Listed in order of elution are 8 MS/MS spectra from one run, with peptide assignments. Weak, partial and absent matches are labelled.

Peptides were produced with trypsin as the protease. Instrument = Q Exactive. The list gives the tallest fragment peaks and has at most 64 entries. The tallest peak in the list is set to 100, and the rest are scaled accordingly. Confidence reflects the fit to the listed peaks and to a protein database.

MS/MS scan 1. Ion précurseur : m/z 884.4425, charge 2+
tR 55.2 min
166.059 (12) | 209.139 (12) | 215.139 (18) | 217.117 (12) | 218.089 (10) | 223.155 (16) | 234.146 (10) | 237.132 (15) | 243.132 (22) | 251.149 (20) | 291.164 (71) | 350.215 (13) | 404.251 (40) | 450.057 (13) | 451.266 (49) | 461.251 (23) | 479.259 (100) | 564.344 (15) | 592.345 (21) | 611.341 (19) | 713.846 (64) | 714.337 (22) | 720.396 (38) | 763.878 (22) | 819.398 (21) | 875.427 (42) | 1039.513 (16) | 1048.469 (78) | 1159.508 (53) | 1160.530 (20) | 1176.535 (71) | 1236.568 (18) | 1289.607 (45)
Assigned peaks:
209.139 → internal-VH-CO
215.139 → a2
217.117 → y2-NH3
234.146 → y2
237.132 → internal-VH
243.132 → b2
291.164 → y3
350.215 → internal-IVH
404.251 → y4
451.266 → a4
461.251 → b4-H2O
479.259 → b4
713.846 → y14^2
875.427 → precursor-H2O^2
1048.469 → b10-NH3
1236.568 → b12
1289.607 → y13
What it could be:
1) EIVHVQAGQCGNQIGSK - fairly high, 90%
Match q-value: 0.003
Residues whose order the peaks leave open: E1-I2, V5-N12, S16-K17

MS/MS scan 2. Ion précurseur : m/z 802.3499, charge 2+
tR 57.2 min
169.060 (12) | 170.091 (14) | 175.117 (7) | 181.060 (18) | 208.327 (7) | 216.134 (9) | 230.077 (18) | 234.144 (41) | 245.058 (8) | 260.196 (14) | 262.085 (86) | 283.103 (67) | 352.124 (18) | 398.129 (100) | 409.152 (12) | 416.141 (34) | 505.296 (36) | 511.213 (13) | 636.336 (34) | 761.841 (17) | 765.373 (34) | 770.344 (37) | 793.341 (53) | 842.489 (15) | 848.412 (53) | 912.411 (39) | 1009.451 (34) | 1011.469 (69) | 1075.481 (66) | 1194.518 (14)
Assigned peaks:
169.060 → b2-H2O
216.134 → y2-H2O
230.077 → internal-ND
234.144 → y2
283.103 → b3-H2O
398.129 → b4-H2O
416.141 → b4
505.296 → y4
511.213 → b5-H2O
636.336 → y5
765.373 → y6
793.341 → precursor-H2O^2
848.412 → y7-CH4SO
912.411 → y7
1075.481 → y8
What it could be:
1) EGNDLYM(+15.99)EMK(+14.02)ESK - low, 45%
2) EGNDLYM(+15.99)EMKE(+14.02)SK - low, 45%
Positional isomers that this scan does not fully resolve.

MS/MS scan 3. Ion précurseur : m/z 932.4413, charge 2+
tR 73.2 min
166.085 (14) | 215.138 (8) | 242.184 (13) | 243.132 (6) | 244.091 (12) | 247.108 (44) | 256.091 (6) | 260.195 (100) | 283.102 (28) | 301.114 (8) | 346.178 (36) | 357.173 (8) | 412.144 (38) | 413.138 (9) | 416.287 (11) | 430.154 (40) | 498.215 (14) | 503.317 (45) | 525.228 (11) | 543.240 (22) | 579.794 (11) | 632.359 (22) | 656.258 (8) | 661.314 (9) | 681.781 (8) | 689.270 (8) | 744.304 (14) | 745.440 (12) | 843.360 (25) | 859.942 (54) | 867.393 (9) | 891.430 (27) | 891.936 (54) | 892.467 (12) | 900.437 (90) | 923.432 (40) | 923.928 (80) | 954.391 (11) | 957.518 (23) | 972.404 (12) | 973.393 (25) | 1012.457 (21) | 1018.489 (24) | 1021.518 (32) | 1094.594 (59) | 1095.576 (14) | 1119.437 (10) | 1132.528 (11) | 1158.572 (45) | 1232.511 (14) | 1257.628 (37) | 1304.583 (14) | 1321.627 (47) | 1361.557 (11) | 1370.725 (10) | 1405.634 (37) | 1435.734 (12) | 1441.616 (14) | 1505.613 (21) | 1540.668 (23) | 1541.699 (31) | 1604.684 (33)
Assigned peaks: nothing assigned
What it could be: no reliable match

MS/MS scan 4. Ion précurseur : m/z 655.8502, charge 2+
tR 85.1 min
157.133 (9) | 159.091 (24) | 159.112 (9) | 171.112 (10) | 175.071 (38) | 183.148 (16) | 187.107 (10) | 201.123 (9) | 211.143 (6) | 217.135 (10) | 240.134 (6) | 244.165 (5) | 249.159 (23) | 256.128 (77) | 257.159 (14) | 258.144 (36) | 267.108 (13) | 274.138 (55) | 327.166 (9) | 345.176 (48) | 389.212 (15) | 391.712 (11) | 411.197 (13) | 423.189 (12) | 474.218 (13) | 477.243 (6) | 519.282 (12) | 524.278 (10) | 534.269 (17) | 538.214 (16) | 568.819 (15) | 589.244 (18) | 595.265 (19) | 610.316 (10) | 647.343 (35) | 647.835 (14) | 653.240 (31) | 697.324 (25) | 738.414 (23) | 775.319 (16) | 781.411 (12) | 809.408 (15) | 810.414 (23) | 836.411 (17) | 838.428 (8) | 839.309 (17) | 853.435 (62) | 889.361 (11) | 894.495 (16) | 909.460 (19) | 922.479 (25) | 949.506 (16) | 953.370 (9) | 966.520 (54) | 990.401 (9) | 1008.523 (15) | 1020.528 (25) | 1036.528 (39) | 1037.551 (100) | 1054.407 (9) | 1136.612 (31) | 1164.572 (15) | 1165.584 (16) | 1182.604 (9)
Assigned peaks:
159.112 → internal-SV-CO
171.112 → internal-VA
175.071 → b2
187.107 → internal-SV
256.128 → b3-H2O
257.159 → y2-H2O
258.144 → y2-NH3
274.138 → b3
327.166 → b4-H2O
345.176 → b4
389.212 → y3
519.282 → y9^2
568.819 → y10^2
595.265 → b6
647.343 → precursor-NH3^2
809.408 → b8
836.411 → y7-NH3
853.435 → y7
922.479 → b9
949.506 → y8-NH3
966.520 → y8
1008.523 → a10
1020.528 → y9-NH3
1036.528 → b10
1037.551 → y9
1136.612 → y10
1164.572 → b11
1165.584 → b11 isotope
What it could be:
1) SSVAIDTIINQK + a sodium ion in place of a proton (+21.982 Da) (site open) - fairly high, 90%

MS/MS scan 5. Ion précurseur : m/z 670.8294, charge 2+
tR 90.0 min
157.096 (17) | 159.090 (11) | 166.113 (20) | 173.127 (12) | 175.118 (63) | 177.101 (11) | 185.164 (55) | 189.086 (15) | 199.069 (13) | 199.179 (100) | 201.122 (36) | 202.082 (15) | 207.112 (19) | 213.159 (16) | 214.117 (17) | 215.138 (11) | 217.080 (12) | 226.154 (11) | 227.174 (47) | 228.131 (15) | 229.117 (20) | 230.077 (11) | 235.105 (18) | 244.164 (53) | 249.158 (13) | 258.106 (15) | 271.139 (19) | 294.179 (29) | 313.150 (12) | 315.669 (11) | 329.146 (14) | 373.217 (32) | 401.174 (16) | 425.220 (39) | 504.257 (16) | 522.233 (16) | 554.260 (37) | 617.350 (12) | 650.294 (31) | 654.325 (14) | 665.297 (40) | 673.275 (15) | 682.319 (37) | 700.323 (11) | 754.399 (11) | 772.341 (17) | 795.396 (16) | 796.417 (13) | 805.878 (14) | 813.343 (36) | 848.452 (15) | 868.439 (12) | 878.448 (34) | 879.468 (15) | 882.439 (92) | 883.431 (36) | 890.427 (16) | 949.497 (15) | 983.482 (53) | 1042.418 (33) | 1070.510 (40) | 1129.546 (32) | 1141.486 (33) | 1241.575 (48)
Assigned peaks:
157.096 → b2
271.139 → b3
294.179 → y2
425.220 → y3
554.260 → y4
665.297 → y5-NH3
682.319 → y5
795.396 → y6
882.439 → y7
983.482 → y8
1070.510 → y9
1241.575 → y11
What it could be:
1) VGNSTSIQEMFK - high, 99%
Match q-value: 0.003
Residues whose order the peaks leave open: F11-K12

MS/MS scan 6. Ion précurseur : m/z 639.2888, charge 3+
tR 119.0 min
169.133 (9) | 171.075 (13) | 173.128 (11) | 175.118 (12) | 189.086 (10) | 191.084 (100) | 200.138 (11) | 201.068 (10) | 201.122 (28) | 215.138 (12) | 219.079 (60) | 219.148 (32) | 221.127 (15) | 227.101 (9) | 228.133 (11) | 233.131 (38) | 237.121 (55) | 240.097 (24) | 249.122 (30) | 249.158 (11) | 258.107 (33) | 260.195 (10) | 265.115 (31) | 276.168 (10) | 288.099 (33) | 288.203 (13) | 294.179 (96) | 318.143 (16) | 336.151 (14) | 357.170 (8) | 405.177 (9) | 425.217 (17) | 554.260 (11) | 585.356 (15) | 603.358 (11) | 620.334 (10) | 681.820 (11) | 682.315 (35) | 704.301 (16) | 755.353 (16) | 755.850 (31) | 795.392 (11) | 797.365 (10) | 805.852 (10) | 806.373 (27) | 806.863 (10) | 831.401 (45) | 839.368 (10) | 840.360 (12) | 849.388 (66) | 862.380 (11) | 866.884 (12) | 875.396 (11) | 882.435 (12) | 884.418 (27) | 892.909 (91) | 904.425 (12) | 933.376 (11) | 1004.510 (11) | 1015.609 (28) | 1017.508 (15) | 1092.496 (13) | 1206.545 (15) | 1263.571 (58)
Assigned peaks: nothing assigned
What it could be: unidentified

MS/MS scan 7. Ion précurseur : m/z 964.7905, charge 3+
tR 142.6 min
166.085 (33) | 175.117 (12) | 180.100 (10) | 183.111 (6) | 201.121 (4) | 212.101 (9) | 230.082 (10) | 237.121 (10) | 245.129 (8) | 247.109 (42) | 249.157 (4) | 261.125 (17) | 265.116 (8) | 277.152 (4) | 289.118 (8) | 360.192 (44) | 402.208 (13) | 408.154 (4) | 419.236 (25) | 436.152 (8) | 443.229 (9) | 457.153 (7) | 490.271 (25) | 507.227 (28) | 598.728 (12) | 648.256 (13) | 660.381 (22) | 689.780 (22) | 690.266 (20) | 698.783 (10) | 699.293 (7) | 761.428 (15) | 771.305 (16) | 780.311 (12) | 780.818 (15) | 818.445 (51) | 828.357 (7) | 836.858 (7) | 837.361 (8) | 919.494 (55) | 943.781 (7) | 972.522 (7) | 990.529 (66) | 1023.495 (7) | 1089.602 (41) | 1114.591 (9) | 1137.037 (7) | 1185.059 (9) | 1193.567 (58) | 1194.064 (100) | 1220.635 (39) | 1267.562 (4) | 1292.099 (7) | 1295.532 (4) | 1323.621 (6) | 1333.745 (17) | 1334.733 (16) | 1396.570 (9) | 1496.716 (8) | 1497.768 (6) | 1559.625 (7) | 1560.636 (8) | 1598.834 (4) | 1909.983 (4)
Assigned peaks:
175.117 → y1
402.208 → y3-NH3
419.236 → y3
490.271 → y4
660.381 → y6
761.428 → y7
818.445 → y8
919.494 → y9
972.522 → y10-H2O
990.529 → y10
1089.602 → y11
1220.635 → y12
1295.532 → b11
1333.745 → y13
1396.570 → b12
1559.625 → b13
1560.636 → b13 isotope
What it could be:
1) VMLMPEDDPNMTYIMVATGTGIAPFR and a sodium ion in place of a proton (+21.982 Da), position not fixed by the fragments - fairly high, 90%

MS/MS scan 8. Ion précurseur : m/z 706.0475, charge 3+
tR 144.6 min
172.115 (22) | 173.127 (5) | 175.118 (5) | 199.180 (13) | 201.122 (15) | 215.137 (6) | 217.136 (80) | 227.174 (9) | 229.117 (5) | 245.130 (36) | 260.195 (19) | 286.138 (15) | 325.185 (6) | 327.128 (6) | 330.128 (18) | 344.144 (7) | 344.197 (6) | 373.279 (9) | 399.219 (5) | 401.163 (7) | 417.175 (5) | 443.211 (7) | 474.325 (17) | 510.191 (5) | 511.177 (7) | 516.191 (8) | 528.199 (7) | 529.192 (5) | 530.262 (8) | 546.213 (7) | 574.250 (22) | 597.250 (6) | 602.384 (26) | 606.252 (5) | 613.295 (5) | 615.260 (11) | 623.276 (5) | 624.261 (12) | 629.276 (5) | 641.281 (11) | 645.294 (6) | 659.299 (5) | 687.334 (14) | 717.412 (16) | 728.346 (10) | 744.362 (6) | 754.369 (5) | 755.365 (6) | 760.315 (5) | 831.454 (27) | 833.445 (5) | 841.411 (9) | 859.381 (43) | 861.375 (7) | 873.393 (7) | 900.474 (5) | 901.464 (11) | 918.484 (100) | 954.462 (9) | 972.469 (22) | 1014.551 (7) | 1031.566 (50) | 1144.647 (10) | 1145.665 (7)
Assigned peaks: nothing assigned
What it could be: unidentified